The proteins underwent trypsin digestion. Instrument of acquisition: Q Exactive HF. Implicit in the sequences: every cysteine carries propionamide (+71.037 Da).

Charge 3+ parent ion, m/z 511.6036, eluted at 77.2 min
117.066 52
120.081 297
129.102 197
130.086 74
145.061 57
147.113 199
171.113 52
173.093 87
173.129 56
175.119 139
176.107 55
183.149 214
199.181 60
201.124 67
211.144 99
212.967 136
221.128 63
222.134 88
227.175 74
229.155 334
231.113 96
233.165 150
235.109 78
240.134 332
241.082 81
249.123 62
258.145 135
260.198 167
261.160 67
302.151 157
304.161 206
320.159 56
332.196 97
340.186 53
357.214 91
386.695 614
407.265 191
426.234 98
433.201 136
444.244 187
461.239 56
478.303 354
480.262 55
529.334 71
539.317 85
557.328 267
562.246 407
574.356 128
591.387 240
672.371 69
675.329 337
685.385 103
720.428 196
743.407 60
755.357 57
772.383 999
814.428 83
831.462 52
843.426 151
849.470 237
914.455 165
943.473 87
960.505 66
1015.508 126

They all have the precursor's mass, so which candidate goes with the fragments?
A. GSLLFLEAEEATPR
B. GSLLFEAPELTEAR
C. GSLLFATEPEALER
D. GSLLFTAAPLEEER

Pick D, GSLLFTAAPLEEER. Matching the b and y ions to the spectrum gives 6 for A, 4 for B, 6 for C and 12 for D.

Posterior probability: 99%
Interpreted peaks: y6 at 772.383, y6^2 at 386.695, y4 at 562.246, y5 at 675.329, b3-H2O at 240.134, Imm-F at 120.081, internal PL-CO at 183.149, y2 at 304.161, y8 at 914.455, internal FTA-H2O at 302.151, y7 at 843.426, internal LF-CO at 233.165, y1 at 175.119, y3 at 433.201, b3 at 258.145, y9 at 1015.508, internal PL at 211.144, internal FT-H2O at 231.113, internal TA at 173.093, internal LL at 227.175, b7-H2O at 672.371, internal SL at 201.124, internal LF at 261.160, internal FT-CO at 221.128, internal FT at 249.123, internal LL-CO at 199.181, b8-H2O at 743.407, b2 at 145.061, y6-NH3 at 755.357, internal SL-CO at 173.129, internal FTA at 320.159, internal PLE at 340.186, a2 at 117.066
Probably co-isolated: KVESLQEEIAFLK/3 at m/z 511.96, with y1 at 147.113, y2 at 260.198, b3 at 357.214, y3 at 407.265, b4 at 444.244, y4 at 478.303, b5 at 557.328, y5 at 591.387, b6 at 685.385, y6 at 720.428, b7 at 814.428, y7 at 849.470, b8 at 943.473